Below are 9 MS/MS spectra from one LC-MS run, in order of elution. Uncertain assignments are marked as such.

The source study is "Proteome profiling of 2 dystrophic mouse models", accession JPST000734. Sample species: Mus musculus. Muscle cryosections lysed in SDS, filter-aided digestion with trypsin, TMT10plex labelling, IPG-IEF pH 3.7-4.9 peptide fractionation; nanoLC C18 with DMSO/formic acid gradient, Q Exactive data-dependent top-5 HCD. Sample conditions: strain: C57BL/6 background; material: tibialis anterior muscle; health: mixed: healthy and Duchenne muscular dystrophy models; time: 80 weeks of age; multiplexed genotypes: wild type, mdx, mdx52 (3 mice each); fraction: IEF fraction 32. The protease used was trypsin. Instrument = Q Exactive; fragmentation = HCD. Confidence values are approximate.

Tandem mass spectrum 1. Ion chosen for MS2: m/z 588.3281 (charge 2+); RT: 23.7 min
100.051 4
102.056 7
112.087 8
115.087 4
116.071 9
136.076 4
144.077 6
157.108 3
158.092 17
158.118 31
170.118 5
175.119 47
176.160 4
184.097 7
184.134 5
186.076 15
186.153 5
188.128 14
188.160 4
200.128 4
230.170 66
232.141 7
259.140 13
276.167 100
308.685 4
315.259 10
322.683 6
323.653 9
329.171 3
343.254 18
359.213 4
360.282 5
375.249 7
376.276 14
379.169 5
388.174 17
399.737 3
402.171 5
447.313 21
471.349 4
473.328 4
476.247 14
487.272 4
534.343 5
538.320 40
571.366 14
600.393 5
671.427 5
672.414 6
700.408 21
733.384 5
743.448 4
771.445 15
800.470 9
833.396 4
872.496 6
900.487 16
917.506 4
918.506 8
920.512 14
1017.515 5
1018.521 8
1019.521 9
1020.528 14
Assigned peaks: 175.119 y1 +R, 276.167 y2 +T, 476.247 y4 +AE, 833.396 y6 +K(succ)E, 343.254 b1 +(tmt)-L, 571.366 b2 +K(succ), 700.408 b3 +E, 771.445 b4 +A, 900.487 b5 +E, 157.108 y1-H2O, 158.092 y1-NH3, 259.140 y2-NH3, 315.259 a1, 672.414 a3, 743.448 a4, 872.496 a5, 102.056 imm. E, 112.087 imm. R-NH3, 230.170 intact tag
Best hit: (tmt)-LK(succ)EAETR
Reliability: 0.90

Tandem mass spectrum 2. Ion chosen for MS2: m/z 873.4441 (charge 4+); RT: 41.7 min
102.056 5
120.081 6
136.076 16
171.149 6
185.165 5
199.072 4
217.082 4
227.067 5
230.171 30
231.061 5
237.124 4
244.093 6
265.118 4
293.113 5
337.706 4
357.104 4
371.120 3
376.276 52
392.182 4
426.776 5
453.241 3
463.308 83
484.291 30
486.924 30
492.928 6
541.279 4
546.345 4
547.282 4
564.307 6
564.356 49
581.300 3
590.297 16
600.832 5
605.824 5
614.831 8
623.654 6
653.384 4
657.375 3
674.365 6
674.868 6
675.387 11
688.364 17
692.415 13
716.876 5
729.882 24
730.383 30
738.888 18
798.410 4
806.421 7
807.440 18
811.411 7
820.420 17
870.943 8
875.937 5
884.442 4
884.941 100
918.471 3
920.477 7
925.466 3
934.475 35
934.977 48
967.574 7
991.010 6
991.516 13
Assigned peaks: 376.276 y1 +K(tmt), 463.308 y2 +S, 564.356 y3 +T, 692.415 y4 +Q, 807.440 y5 +D, 811.411 y13^2, 925.466 y15^2 +EV, 426.776 b3^2 +(tmt)-QK(tmt)H, 967.574 b4 +D, 484.291 b4^2, 564.307 b5^2 +C(cam), 614.831 b6^2 +T, 688.364 b7^2 +F, 738.888 b8^2 +T, 492.928 b8^3, 820.420 b9^2 +Y, 547.282 b9^3, 884.941 b10^2 +E, 590.297 b10^3, 934.475 b11^2 +V, 991.010 b12^2 +I, 546.345 y3-H2O, 675.387 y4-NH3, 337.706 y4-H2O^2, 918.471 y6-H2O, 605.824 b6-H2O^2, 729.882 b8-H2O^2, 875.937 b10-H2O^2, 199.072 int. SE-H2O, 217.082 int. SE, 231.061 int. DD, 237.124 int. TY-CO, 244.093 int. DQ, 265.118 int. TY, 293.113 int. YE, 392.182 int. YEV, 102.056 imm. E, 120.081 imm. F, 136.076 imm. Y, 230.171 intact tag, 730.383 b8-H2O^2 13C, 934.977 b11^2 13C, 991.516 b12^2 13C
Best hit: (tmt)-QK(tmt)HDC(cam)TFTYEVIVVDDGSEDQTSK(tmt) as its M+2 isotope
Reliability: 0.99

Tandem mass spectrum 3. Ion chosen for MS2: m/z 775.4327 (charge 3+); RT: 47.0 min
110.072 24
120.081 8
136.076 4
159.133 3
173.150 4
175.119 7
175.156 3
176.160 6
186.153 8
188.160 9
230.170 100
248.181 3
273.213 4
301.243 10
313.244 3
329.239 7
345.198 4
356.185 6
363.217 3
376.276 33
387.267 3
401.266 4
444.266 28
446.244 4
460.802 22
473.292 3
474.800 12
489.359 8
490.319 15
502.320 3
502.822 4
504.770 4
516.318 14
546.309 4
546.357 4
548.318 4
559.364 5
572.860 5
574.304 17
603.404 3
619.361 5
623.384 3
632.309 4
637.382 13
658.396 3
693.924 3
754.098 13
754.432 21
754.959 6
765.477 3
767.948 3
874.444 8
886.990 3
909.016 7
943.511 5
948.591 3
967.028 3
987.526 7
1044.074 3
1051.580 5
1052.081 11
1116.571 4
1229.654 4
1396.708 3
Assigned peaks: 376.276 y1 +K(tmt), 490.319 y2 +N, 619.361 y3 +E, 874.444 y6 +D(-h2o)GT, 987.526 y7 +L, 1116.571 y8 +E, 1229.654 y9 +I, 329.239 b1 +(tmt)-V, 444.266 b2 +D, 401.266 b3^2 +K(tmt), 948.591 b4 +F, 474.800 b4^2, 548.318 b5^2 +M(ox), 473.292 y2-NH3, 301.243 a1, 754.098 parent-CH4SO^3, 120.081 imm. F, 230.170 intact tag, 754.432 parent-CH4SO^3 13C
Best hit: (tmt)-VDK(tmt)FM(ox)IELD(-h2o)GTENK(tmt)
Reliability: 0.75
Other possibilities: (tmt)-VDK(tmt)FM(ox)IELDGT(-h2o)ENK(tmt) (prob. 0.15)
The fragments leave the site open.

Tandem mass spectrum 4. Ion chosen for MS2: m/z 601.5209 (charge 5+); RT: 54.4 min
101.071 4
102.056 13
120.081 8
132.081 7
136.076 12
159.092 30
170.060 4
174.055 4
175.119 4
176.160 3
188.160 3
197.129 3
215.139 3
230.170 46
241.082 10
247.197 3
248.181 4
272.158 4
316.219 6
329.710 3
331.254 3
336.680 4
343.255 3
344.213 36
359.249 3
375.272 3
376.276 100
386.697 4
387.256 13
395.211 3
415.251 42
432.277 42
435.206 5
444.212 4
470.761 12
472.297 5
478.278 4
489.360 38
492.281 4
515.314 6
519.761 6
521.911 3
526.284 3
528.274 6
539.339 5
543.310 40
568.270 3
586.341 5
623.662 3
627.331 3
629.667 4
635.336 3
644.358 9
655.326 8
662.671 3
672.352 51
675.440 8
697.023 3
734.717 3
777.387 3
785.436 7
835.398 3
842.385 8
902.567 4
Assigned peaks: 376.276 y1 +K(tmt), 489.360 y2 +L, 675.440 y3 +W, 902.567 y5 +LN, 528.274 y6^2 +D(ca), 635.336 y11^3, 344.213 b1 +(tmt)-N, 415.251 b2 +A, 543.310 b3 +Q, 672.352 b4 +E, 785.436 b5 +I, 359.249 y1-NH3, 329.710 y3-NH3^2, 519.761 y6-NH3^2, 526.284 b3-NH3, 655.326 b4-NH3, 316.219 a1, 387.256 a2, 515.314 a3, 644.358 a4, 101.071 imm. Q, 102.056 imm. E, 136.076 imm. Y, 159.092 imm. W, 230.170 intact tag
Best hit: (tmt)-NAQEILSDNVYK(tmt)DDLNWLK(tmt), carrying a calcium ion in place of two protons (+37.947 Da) at an undetermined site
Reliability: 0.90

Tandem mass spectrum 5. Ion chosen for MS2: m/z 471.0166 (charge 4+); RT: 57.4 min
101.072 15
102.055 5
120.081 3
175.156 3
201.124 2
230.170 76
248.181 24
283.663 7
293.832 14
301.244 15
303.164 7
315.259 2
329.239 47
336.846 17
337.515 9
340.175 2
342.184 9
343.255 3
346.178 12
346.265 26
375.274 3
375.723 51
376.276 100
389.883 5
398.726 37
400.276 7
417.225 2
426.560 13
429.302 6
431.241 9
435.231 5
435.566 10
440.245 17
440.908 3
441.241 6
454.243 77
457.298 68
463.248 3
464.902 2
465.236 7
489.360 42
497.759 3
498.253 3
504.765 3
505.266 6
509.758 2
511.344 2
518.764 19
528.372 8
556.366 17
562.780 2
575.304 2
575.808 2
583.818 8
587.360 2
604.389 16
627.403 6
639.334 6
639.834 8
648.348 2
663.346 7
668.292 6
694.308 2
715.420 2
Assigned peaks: 376.276 y1 +K(tmt), 489.360 y2 +L, 604.389 y3 +D, 663.346 y9^2, 329.239 b1 +(tmt)-V, 457.298 b2 +Q, 556.366 b3 +V, 627.403 b4 +A, 587.360 y3-NH3, 715.420 y4-NH3, 562.780 y7-NH3^2, 301.244 a1, 429.302 a2, 528.372 a3, 101.072 imm. Q, 102.055 imm. E, 230.170 intact tag
Best hit: (tmt)-VQVALEELQDLK(tmt) and a potassium ion in place of a proton (+37.956 Da), position not fixed by the fragments
Reliability: 0.90

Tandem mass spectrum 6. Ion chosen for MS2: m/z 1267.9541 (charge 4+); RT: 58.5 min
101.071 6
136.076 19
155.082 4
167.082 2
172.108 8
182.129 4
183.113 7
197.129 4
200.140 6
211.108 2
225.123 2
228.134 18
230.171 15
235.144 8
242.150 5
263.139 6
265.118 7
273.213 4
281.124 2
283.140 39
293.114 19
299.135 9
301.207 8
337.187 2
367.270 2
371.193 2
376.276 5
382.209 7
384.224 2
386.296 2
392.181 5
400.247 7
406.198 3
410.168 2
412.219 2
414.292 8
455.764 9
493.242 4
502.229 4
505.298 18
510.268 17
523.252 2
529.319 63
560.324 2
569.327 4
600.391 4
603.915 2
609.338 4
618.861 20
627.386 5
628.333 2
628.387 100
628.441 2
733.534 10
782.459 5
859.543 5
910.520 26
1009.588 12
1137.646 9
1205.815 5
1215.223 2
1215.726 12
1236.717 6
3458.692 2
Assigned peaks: 376.276 y1 +K(tmt), 733.534 y2 +K(tmt), 367.270 y2^2, 1205.815 y4 +K(tmt)D, 859.543 y10^2, 1215.223 y16^2, 301.207 b1 +(tmt)-A, 414.292 b2 +I, 529.319 b3 +D, 628.387 b4 +V, 782.459 b6 +PG, 910.520 b7 +Q, 1009.588 b8 +V, 1137.646 b9 +Q, 1236.717 b10 +V, 273.213 a1, 386.296 a2, 600.391 a4, 155.082 int. PG, 197.129 int. VP, 200.140 int. QV-CO, 228.134 int. QV, 235.144 int. VY-CO, 242.150 int. LQ, 263.139 int. VY, 265.118 int. YE-CO, 281.124 int. PSN-H2O, 283.140 int. PGQ, 293.114 int. YE, 299.135 int. PSN, 371.193 int. ELQ, 382.209 int. VPGQ, 392.181 int. VYE, 406.198 int. YEL, 412.219 int. PSNL, 510.268 int. PGQVQ, 609.338 int. PGQVQV, 101.071 imm. Q, 136.076 imm. Y, 230.171 intact tag, 1215.726 y16^2 13C
Best hit: (tmt)-AIDVPGQVQVYELQPSNLEAEQPLQEIMGAVVADK(tmt)DK(tmt)K(tmt) as its M+2 isotope
Reliability: 0.50
Other possibilities: (tmt)-AIDVPGQVQVYELQPSN(deam)LEAEQPLQEIMGAVVADK(tmt)DK(tmt)K(tmt) as its M+1 isotope (prob. 0.25); (tmt)-AIDVPGQVQVYELQPSNLEAEQ(deam)PLQEIMGAVVADK(tmt)DK(tmt)K(tmt) as its M+1 isotope (prob. 0.05); (tmt)-AIDVPGQVQVYELQ(deam)PSNLEAEQPLQEIMGAVVADK(tmt)DK(tmt)K(tmt) as its M+1 isotope (prob. 0.05)
The 1 Da shift has two readings: isotope or deamidation.

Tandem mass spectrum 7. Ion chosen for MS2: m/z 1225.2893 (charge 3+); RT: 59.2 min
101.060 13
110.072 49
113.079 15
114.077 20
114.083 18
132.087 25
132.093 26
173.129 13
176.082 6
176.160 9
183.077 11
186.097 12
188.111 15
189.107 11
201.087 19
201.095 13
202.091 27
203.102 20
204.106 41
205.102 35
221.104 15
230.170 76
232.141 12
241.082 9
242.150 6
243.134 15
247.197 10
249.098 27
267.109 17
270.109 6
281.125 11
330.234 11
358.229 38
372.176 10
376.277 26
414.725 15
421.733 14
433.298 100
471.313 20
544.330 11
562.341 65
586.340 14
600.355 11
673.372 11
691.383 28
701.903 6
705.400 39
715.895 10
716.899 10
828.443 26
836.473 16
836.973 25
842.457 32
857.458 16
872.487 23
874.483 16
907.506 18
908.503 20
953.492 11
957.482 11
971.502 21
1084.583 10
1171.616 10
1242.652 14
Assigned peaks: 376.277 y1 +K(tmt), 433.298 y2 +G, 562.341 y3 +E, 691.383 y4 +E, 828.443 y5 +H, 414.725 y5^2, 957.482 y6 +E, 358.229 b1 +(tmt)-Q, 586.340 b3 +VE, 544.330 y3-H2O, 673.372 y4-H2O, 857.458 b10-H2O^2, 330.234 a1, 372.176 int. ELQ(deam), 110.072 imm. H, 230.170 intact tag
Best hit: (tmt)-QVEQEK(tmt)C(cam)ELQ(deam)AALEEAEASLEHEEGK(tmt) as its M+1 isotope
Reliability: 0.40
Other possibilities: (tmt)-QVEQ(deam)EK(tmt)C(cam)ELQAALEEAEASLEHEEGK(tmt) as its M+1 isotope (prob. 0.30); (tmt)-QVEQEK(tmt)C(cam)ELQAALEEAEASLEHEEGK(tmt) as its M+2 isotope (prob. 0.10); (tmt)-QVEQEK(tmt)C(cam)EIQAALEEAEASLEHEEGK(tmt) as its M+2 isotope (prob. 0.10)

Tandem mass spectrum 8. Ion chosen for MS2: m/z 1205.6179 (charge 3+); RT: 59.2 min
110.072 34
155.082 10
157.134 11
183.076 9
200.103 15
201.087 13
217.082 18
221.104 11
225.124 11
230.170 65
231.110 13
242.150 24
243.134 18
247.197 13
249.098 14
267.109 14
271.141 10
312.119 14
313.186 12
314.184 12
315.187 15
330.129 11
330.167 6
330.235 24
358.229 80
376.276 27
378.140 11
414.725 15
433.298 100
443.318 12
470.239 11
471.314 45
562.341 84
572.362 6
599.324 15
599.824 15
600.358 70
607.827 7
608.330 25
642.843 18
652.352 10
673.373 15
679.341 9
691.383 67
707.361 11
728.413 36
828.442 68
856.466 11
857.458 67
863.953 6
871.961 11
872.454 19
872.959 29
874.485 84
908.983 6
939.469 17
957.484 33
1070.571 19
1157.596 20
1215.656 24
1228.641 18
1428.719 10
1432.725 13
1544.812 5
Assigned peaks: 376.276 y1 +K(tmt), 433.298 y2 +G, 562.341 y3 +E, 691.383 y4 +E, 828.442 y5 +H, 414.725 y5^2, 957.484 y6 +E, 1070.571 y7 +L, 1157.596 y8 +S, 1228.641 y9 +A, 679.341 y10^2 +E, 1428.719 y11 +A, 358.229 b1 +(tmt)-Q, 471.314 b2 +I, 673.373 y4-H2O, 939.469 y6-H2O, 470.239 y6-H2O^2, 856.466 b11-NH3^2, 330.235 a1, 443.318 a2, 183.076 int. EA-H2O, 200.103 int. QA, 201.087 int. EA, 217.082 int. SE, 225.124 int. EL-H2O, 242.150 int. LQ, 243.134 int. EL, 249.098 int. EH-H2O, 267.109 int. EH, 312.119 int. EEA-H2O, 313.186 int. LQA, 330.129 int. EEA, 330.167 int. SEL, 110.072 imm. H, 230.170 intact tag
Best hit: (tmt)-QIDQEK(tmt)SELQASLEEAEASLEHEEGK(tmt)
Reliability: 0.75
Other possibilities: (tmt)-QVEQEK(tmt)CELQAALEEAEASLEHEEGK(tmt) (prob. 0.05); (tmt)-QVEQEK(tmt)CEIQAALEEAEASLEHEEGK(tmt) (prob. 0.05)

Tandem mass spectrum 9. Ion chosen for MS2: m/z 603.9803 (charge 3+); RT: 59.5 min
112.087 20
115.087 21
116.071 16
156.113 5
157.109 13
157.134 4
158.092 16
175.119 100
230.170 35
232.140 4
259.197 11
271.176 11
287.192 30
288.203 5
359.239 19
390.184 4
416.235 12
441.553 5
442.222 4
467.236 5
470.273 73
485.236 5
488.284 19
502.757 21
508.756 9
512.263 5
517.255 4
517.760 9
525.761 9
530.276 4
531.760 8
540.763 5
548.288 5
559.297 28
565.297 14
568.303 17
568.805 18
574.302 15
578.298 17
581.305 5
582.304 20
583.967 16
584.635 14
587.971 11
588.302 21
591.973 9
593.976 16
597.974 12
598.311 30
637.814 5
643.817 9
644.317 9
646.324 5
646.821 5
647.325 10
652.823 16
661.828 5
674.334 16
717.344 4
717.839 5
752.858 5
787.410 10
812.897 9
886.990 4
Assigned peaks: 175.119 y1 +R, 288.203 y2 +I, 359.239 y3 +A, 488.284 y4 +E, 512.263 y9^2, 568.805 y10^2 +L, 287.192 b1 +(tmt)-G, 416.235 b2 +E, 530.276 b4 +GG, 674.334 b6 +SG, 787.410 b7 +L, 157.109 y1-H2O, 158.092 y1-NH3, 271.176 y2-NH3, 470.273 y4-H2O, 259.197 a1, 597.974 parent-H2O^3, 598.311 parent-NH3^3, 112.087 imm. R-NH3, 230.170 intact tag
Best hit: (tmt)-GEGGSGLLAAIEEAIR with a calcium ion in place of two protons (+37.947 Da) (unlocalised)
Reliability: 0.90